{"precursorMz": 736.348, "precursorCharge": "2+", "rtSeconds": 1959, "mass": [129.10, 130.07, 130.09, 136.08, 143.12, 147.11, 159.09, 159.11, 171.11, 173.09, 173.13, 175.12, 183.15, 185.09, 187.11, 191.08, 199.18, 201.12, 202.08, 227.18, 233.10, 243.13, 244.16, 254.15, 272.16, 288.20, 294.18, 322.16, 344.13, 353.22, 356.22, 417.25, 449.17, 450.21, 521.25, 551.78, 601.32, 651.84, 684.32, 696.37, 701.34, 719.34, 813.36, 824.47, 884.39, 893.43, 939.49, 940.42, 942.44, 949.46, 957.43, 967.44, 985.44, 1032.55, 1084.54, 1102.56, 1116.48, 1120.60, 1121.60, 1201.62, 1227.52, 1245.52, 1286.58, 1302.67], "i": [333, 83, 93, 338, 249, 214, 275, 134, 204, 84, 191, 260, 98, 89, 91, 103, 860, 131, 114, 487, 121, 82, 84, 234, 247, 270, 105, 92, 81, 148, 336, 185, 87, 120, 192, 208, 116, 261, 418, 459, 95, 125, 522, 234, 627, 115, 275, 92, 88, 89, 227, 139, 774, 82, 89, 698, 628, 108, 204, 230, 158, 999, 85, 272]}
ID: LIEMTAEYAC[Propionamide]TR (prob. 75%)
Labelled peaks: 175.12 = y1; 450.21 = y3; 521.25 = y4; 684.32 = y5; 813.36 = y6; 884.39 = y7; 985.44 = y8; 1116.48 = y9; 1245.52 = y10; 227.18 = b2; 356.22 = b3; 1227.52 = y10-H2O; 199.18 = a2; 173.09 = int(TA); 233.10 = int(MT); 243.13 = int(IE); 136.08 = Y immonium

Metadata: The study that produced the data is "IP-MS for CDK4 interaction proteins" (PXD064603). The sample was prepared from Homo sapiens. Experimental condition: strain: HEK-293T; material: cells; genotype: Flag empty vector; treatment: anti-Flag immunoprecipitation; time: 48 h after transfection; extract: Flag M2-agarose pull-down, SDS-PAGE. The peptides result from digestion with trypsin. The mass spectrometer used was Orbitrap Fusion Lumos, with HCD as the fragmentation method.